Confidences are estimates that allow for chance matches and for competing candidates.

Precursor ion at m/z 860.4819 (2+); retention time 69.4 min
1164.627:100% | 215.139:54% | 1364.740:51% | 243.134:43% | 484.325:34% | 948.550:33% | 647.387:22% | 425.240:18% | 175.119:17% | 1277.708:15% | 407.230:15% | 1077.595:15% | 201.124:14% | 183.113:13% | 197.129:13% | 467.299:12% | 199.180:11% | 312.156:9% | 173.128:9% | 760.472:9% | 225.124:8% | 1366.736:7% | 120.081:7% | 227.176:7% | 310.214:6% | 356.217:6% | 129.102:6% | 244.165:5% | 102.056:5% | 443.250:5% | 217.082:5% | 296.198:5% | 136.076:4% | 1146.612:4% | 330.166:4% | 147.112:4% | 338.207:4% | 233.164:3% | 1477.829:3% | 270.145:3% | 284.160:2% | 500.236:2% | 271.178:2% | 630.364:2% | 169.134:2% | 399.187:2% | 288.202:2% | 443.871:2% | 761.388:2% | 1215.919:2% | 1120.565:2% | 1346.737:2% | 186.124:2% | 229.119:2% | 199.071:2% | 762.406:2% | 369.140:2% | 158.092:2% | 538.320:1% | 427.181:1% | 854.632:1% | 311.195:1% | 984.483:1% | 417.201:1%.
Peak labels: 102.056 [a1+] | 136.076 [imm Y] | 158.092 [y1-NH3+] | 169.134 [internal PV-CO] | 173.128 [internal IS-CO] | 175.119 [y1+] | 183.113 [internal IS-H2O] | 197.129 [internal PV] | 199.071 [internal SE-H2O] | 199.180 [internal LI-CO] | 201.124 [internal IS] | 215.139 [a2+] | 217.082 [internal SE] | 225.124 [b2-H2O+] | 227.176 [internal LI] | 243.134 [b2+] | 271.178 [y2-NH3+] | 288.202 [y2+] | 310.214 [internal PVL] | 312.156 [internal ISE-H2O] | 330.166 [internal ISE] | 338.207 [b3-H2O+] | 356.217 [b3+] | 417.201 [internal SISE] | 425.240 [b4-H2O+] | 443.250 [b4+] | 467.299 [y4-NH3+] | 484.325 [y4+] | 538.320 [b5-H2O+] | 630.364 [y5-NH3+] | 647.387 [y5+] | 760.472 [y6+] | 948.550 [y8+] | 1077.595 [y9+] | 1146.612 [y10-H2O+] | 1164.627 [y10+] | 1277.708 [y11+] | 1346.737 [y12-H2O+] | 1364.740 [y12+] | 1477.829 [y13+]
First choice: ELISISESTLYPVLR [99%]
Modified residues: none
Formula: C78H130N18O25
Error: +2.2 ppm
Matched intensity: 87%

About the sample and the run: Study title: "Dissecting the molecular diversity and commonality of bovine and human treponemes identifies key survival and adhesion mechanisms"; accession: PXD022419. The sample: material: cell pellet. Peptides were produced with trypsin as the protease. The mass spectrometer used for acquisition was Q Exactive.